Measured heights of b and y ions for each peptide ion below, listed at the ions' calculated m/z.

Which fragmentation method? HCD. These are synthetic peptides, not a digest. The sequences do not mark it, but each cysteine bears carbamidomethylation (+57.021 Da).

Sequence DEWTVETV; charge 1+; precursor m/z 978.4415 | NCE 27
245.077 | 319 "b2"
348.177 | 128 "y3"
431.156 | 701 "b3"
532.204 | 999 "b4"
631.272 | 298 "b5"
760.315 | 361 "b6"

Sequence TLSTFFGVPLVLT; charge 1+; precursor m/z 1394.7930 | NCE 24
542.355 | 999 "y5"
641.423 | 40 "y6"
697.356 | 30 "b6"
698.445 | 50 "y7"
754.377 | 110 "b7"
845.513 | 50 "y8"
853.445 | 559 "b8"
1063.582 | 160 "b10"
1162.651 | 250 "b11"
1275.735 | 170 "b12"

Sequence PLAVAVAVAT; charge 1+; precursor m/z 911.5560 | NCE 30
211.144 | 282 "b2"
282.181 | 835 "b3"
381.250 | 400 "b4"
452.287 | 729 "b5"
551.355 | 447 "b6"
622.392 | 999 "b7"
721.461 | 176 "b8"
792.498 | 247 "b9"

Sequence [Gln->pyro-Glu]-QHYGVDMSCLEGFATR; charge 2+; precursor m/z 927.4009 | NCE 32
175.119 | 130 "y1"
249.098 | 999 "b2"
276.167 | 50 "y2"
347.204 | 80 "y3"
412.162 | 350 "b3"
469.183 | 549 "b4"
494.272 | 30 "y4"
551.294 | 230 "y5"
568.251 | 150 "b5"
680.336 | 90 "y6"
683.278 | 310 "b6"
793.420 | 70 "y7"
814.319 | 30 "b7"
953.451 | 110 "y8"
1040.483 | 230 "y9"
1171.523 | 240 "y10"
1286.550 | 380 "y11"
1303.508 | 20 "b11"
1385.619 | 70 "y12"
1442.640 | 240 "y13"
1605.704 | 90 "y14"

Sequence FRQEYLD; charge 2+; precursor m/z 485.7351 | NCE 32
134.045 | 230 "y1"
247.129 | 130 "y2"
281.143 | 50 "b4++"
304.177 | 60 "b2"
362.674 | 50 "b5++"
432.235 | 60 "b3"
561.278 | 859 "b4"
724.341 | 999 "b5"
837.425 | 150 "b6"

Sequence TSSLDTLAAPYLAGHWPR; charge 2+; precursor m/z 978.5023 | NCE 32
175.119 | 40 "y1"
189.087 | 30 "b2"
272.172 | 120 "y2"
276.119 | 50 "b3"
389.203 | 20 "b4"
458.251 | 70 "y3"
504.230 | 90 "b5"
548.788 | 40 "y9++"
584.307 | 20 "y10++"
595.310 | 30 "y4"
605.278 | 50 "b6"
652.331 | 100 "y5"
718.362 | 40 "b7"
723.369 | 100 "y6"
726.891 | 10 "y13++"
789.399 | 30 "b8"
836.453 | 50 "y7"
860.436 | 10 "b9"
999.516 | 30 "y8"
1096.569 | 999 "y9"
1167.606 | 460 "y10"
1238.643 | 509 "y11"
1351.727 | 130 "y12"
1452.775 | 70 "y13"
1567.802 | 70 "y14"

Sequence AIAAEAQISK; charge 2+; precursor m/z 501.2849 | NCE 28
147.113 | 30 "y1"
185.128 | 480 "b2"
234.145 | 60 "y2"
256.166 | 170 "b3"
327.203 | 30 "b4"
347.229 | 50 "y3"
373.706 | 20 "y7++"
409.224 | 40 "y8++"
456.245 | 10 "b5"
465.766 | 20 "y9++"
475.287 | 40 "y4"
546.325 | 130 "y5"
675.367 | 200 "y6"
746.404 | 290 "y7"
817.441 | 999 "y8"

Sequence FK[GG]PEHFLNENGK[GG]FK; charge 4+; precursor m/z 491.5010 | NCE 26
147.113 | 290 "y1"
195.610 | 60 "b2++"
268.663 | 100 "y3++"
294.181 | 829 "y2"
297.174 | 80 "y4++"
308.658 | 30 "b4++"
377.188 | 320 "b5++"
390.214 | 559 "b2"
419.540 | 30 "b9+++"
450.722 | 280 "b6++"
475.738 | 50 "y7++"
476.562 | 50 "b11+++"
507.264 | 340 "b7++"
525.263 | 90 "y12+++"
536.319 | 500 "y3"
557.274 | 80 "b12+++"
564.285 | 929 "b8++"
593.341 | 999 "y4"
605.814 | 50 "y9++"
605.976 | 90 "y13+++"
606.297 | 110 "b13+++"
616.309 | 120 "b4"
628.807 | 879 "b9++"
685.828 | 80 "b10++"
707.383 | 230 "y5"
714.339 | 250 "b11++"
753.368 | 150 "b5"
836.426 | 70 "y6"
900.436 | 40 "b6"
950.469 | 40 "y7"
1013.520 | 90 "b7"

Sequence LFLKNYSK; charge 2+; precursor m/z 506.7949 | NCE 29
147.113 | 110 "y1"
234.145 | 90 "y2"
261.160 | 460 "b2"
320.177 | 10 "y5++"
374.244 | 30 "b3"
376.719 | 180 "y6++"
397.208 | 60 "y3"
450.253 | 549 "y7++"
511.251 | 260 "y4"
616.382 | 30 "b5"
639.346 | 430 "y5"
752.430 | 999 "y6"
779.445 | 30 "b6"
866.477 | 30 "b7"
899.499 | 280 "y7"

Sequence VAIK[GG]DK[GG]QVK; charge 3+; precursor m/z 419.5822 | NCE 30
147.113 | 529 "y1"
171.113 | 569 "b2"
246.181 | 270 "y2"
374.240 | 100 "y3"
487.275 | 899 "y6++"
543.817 | 999 "y7++"
579.336 | 569 "y8++"
616.378 | 210 "y4"
731.405 | 809 "y5"
973.543 | 480 "y6"
1011.558 | 100 "b7"

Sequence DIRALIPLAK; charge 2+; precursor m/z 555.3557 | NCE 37
147.113 | 320 "y1"
218.150 | 430 "y2"
229.118 | 10 "b2"
285.174 | 20 "b5++"
331.234 | 40 "y3"
341.716 | 30 "b6++"
385.219 | 40 "b3"
390.242 | 140 "b7++"
428.287 | 240 "y4"
456.257 | 40 "b4"
497.842 | 200 "y9++"
569.341 | 350 "b5"
682.425 | 999 "b6"
725.492 | 20 "y7"
779.477 | 40 "b7"
892.561 | 250 "b8"
963.599 | 120 "b9"

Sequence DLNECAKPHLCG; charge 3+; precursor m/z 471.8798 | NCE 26
229.118 | 140 "b2"
236.070 | 140 "y2"
343.161 | 10 "b3"
349.154 | 50 "y3"
471.718 | 120 "y8++"
533.243 | 20 "b9++"
536.239 | 140 "y9++"
583.266 | 150 "y5"
593.261 | 999 "y10++"
649.803 | 20 "y11++"
711.361 | 40 "y6"
782.398 | 50 "y7"
942.428 | 50 "y8"